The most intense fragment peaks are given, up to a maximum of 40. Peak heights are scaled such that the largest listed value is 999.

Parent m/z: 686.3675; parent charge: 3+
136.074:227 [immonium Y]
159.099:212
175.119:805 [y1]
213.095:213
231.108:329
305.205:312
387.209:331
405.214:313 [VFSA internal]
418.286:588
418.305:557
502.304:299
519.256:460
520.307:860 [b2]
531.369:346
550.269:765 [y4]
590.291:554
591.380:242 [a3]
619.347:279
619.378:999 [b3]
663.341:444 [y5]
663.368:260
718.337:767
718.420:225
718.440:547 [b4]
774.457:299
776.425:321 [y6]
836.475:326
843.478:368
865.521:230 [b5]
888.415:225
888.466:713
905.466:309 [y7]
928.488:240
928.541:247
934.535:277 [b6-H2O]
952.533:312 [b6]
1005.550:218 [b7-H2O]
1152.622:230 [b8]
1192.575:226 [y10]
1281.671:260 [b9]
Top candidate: [iTRAQ8plex]-SQVVFSAEELIYPDR (confidence 99%)
Mods: an iTRAQ 8-plex tag on the N-terminus; Theoretical neutral mass: 2056.0784 Da; Error: +1.1 ppm; Source protein: Procollagen-lysine,2-oxoglutarate 5-dioxygenase 1 (PLOD1, A0ABI8AIU6); Location: 119-133; Order not fixed by the main ion series: S1-Q2, A7-E8, Y12-D14

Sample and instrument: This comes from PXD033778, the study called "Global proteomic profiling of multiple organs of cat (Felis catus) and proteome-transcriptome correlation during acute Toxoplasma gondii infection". Species of origin: Felis catus. Proteolysis: trypsin. Instrument: TripleTOF 5600.